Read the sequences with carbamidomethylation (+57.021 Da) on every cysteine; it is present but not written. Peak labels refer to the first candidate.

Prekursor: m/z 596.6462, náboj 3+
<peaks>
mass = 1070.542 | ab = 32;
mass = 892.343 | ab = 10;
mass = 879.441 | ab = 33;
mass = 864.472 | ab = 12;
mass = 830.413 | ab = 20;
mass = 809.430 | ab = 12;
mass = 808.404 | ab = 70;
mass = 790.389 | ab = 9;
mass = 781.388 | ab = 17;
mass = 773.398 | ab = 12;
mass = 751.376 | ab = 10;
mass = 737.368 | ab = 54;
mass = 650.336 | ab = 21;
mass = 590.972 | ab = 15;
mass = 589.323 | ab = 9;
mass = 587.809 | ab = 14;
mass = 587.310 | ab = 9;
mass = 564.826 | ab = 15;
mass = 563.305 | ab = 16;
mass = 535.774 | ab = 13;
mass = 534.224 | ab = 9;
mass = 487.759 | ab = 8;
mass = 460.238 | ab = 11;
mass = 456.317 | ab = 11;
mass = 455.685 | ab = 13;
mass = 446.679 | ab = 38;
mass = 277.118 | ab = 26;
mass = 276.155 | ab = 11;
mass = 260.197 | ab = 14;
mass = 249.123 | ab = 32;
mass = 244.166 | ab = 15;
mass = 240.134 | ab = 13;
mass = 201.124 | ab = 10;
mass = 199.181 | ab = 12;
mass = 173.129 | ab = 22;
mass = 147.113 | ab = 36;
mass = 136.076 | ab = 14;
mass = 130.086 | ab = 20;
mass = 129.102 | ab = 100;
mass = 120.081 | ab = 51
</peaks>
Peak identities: 147.113 [y1 +K]; 260.197 [y2 +I]; 456.317 [y4 +PV]; 1070.542 [y10]; 535.774 [y10^2]; 773.398 [y14^2]; 830.413 [y15^2 +N]; 129.102 [y1-H2O]; 130.086 [y1-NH3]; 590.972 [p-NH3^3]; 120.081 [immonium F]
Best candidate: KNFAEKPEDDGTPVIK - very likely, 90%
PTMs: none; Molecular formula: C79H126N20O27; Calculated monoisotopic mass: 1786.9101 Da; Precursor neutral mass: 1786.917 Da; Order taken from the database: F3-K6, P7-T12, P13-V14

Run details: Protease: trypsin. Fragmented by HCD.